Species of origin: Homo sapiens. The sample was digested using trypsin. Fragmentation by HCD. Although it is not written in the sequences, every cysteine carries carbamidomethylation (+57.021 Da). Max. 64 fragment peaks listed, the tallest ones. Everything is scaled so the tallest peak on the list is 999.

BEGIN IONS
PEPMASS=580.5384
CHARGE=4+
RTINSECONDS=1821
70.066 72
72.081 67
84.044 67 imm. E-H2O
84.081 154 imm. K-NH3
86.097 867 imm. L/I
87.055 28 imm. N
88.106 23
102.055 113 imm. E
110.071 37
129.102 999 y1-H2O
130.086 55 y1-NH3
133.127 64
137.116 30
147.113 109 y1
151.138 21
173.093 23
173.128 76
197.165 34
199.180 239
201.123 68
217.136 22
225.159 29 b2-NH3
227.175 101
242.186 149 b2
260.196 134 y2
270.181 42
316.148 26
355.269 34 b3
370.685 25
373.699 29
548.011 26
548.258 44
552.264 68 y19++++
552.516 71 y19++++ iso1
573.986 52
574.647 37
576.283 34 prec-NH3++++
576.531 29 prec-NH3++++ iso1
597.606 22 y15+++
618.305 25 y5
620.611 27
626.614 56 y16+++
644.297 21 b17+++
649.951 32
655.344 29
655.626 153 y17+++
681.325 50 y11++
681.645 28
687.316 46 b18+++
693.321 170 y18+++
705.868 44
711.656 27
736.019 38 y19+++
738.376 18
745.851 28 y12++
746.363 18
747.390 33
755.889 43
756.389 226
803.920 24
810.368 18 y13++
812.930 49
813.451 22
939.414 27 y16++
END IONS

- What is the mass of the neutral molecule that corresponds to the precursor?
  A neutral mass of 2318.124 Da follows from (m/z − 1.00728) × 4.

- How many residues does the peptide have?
  Peptide length = 20 residues.

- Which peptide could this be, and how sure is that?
  LKLSSGNEENKKEEDNDEIK (prob. 99%)